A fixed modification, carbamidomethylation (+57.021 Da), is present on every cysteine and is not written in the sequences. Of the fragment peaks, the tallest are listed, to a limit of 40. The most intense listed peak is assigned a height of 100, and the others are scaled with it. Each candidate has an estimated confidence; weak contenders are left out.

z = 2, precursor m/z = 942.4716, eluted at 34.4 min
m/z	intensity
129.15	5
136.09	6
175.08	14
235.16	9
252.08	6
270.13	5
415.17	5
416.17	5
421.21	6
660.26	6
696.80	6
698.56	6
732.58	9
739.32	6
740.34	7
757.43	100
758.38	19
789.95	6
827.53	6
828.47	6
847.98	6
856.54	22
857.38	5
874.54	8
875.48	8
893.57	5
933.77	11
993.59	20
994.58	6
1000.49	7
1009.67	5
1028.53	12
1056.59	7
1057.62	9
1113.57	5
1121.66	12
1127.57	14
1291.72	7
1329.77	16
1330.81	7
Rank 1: YAADATGLQHVPGQSVNR
Reliability: 0.99
Not ruled out: n/a
Modifications: none; Mass error: +0.0 ppm; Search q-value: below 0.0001; Neutral mass: 1882.929 Da; Residues the ladder does not order: Y1-A2, A3-D4, A5-T6, G7-L8, G13-N17
Assignments:
mz,ion
175.08,y1
235.16,b2
421.21,b4
660.26,y6
732.58,y14^2
739.32,y7-H2O
757.43,y7
758.38,y7 13C
856.54,y8
857.38,y8 13C
874.54,b9-NH3
933.77,precursor-H2O^2
993.59,y9
994.58,y9 13C
1000.49,a10
1028.53,b10
1121.66,y10
1127.57,b11
1291.72,y12

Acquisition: This sample is of Mycolicibacterium smegmatis origin. Experimental condition: material: whole cells; medium: Middlebrook 7H9; time: mid-exponential phase (OD600 0.8); genotype: wild type. Enzyme used for proteolysis: trypsin. Which instrument? Orbitrap Fusion. The fragment scans are low resolution (about ±0.5 m/z).